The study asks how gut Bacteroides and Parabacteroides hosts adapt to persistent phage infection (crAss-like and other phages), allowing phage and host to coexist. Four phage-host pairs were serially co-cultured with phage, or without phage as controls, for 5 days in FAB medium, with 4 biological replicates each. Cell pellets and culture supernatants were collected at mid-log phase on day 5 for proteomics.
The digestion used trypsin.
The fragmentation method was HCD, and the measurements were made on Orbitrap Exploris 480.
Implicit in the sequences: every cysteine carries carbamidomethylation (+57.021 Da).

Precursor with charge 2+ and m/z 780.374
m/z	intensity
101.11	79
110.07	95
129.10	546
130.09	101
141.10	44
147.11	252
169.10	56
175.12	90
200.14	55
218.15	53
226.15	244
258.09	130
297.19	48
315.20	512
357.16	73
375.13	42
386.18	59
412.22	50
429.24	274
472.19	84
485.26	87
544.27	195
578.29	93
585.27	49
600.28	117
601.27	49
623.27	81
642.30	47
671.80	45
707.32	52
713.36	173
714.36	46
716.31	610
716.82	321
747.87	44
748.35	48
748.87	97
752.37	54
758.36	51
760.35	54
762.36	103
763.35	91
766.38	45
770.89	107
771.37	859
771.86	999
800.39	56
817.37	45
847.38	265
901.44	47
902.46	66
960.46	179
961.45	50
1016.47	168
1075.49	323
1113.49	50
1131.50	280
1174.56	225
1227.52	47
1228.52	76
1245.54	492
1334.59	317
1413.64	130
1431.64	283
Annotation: 147.11 (y1 +K) | 218.15 (y2 +A) | 315.20 (y3 +P) | 429.24 (y4 +N) | 544.27 (y5 +D) | 760.35 (y7 +TD) | 847.38 (y8 +S) | 960.46 (y9 +I) | 1075.49 (y10 +D) | 1174.56 (y11 +V) | 1334.59 (y12 +C) | 1431.64 (y13 +P) | 226.15 (b2 +KP) | 386.18 (b3 +C) | 485.26 (b4 +V) | 600.28 (b5 +D) | 713.36 (b6 +I) | 800.39 (b7 +S) | 901.44 (b8 +T) | 1016.47 (b9 +D) | 1131.50 (b10 +D) | 1245.54 (b11 +N) | 623.27 (b11^2) | 671.80 (b12^2 +P) | 1413.64 (b13 +A) | 707.32 (b13^2) | 129.10 (y1-H2O) | 130.09 (y1-NH3) | 200.14 (y2-H2O) | 297.19 (y3-H2O) | 412.22 (y4-NH3) | 1113.49 (b10-H2O) | 1227.52 (b11-H2O) | 1228.52 (b11-NH3) | 101.11 (a1) | 771.37 (parent-H2O^2) | 771.86 (parent-NH3^2) | 141.10 (internal PA-CO) | 169.10 (internal PA) | 258.09 (internal PC) | 357.16 (internal PCV) | 375.13 (internal CVD) | 472.19 (internal PCVD) | 585.27 (internal PCVDI)
Candidates, best first:
- KPCVDISTDDNPAK (confidence 0.99)
PTMs: only the fixed ones
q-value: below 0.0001
Source protein: site-specific DNA-methyltransferase (adenine-specific) (DWX27_01965, A0A412PJZ8)
Residues: 98-111
Species: Bacteroides intestinalis